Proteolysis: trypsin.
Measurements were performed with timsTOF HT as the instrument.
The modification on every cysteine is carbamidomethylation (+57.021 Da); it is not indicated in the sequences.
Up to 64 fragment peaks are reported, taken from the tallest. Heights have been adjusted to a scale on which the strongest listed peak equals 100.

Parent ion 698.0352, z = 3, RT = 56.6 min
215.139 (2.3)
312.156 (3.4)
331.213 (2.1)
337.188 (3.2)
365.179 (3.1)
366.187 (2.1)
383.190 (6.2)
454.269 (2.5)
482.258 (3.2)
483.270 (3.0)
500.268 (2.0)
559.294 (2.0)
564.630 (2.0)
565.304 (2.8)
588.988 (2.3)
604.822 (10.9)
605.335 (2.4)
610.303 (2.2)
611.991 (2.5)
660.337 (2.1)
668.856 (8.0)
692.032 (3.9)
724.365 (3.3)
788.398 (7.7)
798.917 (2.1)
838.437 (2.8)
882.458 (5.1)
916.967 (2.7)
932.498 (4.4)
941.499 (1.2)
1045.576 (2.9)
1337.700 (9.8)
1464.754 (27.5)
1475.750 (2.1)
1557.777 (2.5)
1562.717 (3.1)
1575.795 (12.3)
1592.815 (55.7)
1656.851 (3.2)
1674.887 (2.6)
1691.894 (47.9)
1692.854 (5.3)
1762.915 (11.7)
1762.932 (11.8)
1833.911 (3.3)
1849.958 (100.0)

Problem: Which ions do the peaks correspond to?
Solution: y8 (932.50), y9 (1045.58), y10(2+) (604.82), y11(2+) (668.86), y12 (1464.75), y13 (1592.82), y14 (1691.89), y15 (1762.92), y16 (1849.96), b5 (500.27), y11-17(2+) (660.34), y12-17(2+) (724.37), y13-17 (1575.80), y13-17(2+) (788.40), y14-17 (1674.89), y16-17(2+) (916.97), b3-18 (312.16), b4-18 (383.19), b5-18 (482.26), a2 (215.14), precursor-18(3+) (692.03)

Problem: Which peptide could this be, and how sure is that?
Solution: EISAVQQQYITQVTGDRR
Probability: 0.99

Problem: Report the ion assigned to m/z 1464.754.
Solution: The peak at m/z 1464.754 is the ion y12, which here means the last 12 residues (QQYITQVTGDRR), charge 1+.

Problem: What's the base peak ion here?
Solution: The ion at m/z 1849.958 is y16, corresponding to the last 16 residues (SAVQQQYITQVTGDRR), charge 1+.

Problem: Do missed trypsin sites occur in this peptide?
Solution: Uncut after R17; total 1.

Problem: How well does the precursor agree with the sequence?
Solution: The theoretical value, m/z 698.0309, yields a relative error of +6.2 ppm.